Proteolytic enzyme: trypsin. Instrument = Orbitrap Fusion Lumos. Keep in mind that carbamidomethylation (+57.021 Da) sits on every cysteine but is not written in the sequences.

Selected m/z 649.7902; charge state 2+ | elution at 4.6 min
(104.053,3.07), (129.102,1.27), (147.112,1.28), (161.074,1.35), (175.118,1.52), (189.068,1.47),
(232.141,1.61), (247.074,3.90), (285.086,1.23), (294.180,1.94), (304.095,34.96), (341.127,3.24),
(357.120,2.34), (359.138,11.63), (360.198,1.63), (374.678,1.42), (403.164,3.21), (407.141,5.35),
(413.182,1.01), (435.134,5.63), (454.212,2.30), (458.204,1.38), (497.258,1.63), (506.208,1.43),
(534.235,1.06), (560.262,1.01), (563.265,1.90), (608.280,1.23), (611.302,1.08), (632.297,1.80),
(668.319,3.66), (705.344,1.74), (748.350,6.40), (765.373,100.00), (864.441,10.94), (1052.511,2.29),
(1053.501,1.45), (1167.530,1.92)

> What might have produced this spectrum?
MDGMVPGNHQGR 99%

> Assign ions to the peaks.
104.053 = immonium M | 161.074 = internal GM-CO | 175.118 = y1 | 189.068 = internal GM | 232.141 = y2 | 247.074 = b2 | 304.095 = b3 | 360.198 = y3 | 374.678 = y7-NH3 2+ | 403.164 = internal DGMV | 407.141 = a4 | 435.134 = b4 | 497.258 = y4 | 611.302 = y5 | 668.319 = y6 | 748.350 = y7-NH3 | 765.373 = y7 | 864.441 = y8 | 1052.511 = y10 | 1167.530 = y11

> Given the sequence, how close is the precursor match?
Taking 649.7901 as the calculated m/z, the error equals +0.2 ppm.

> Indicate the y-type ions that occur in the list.
y1, y2, y3, y4, y5, y6, y7, y8, y10 and y11.

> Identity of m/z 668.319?
The peak at m/z 668.319 is assigned to y6, which represents the last 6 residues (GNHQGR), charge 1+.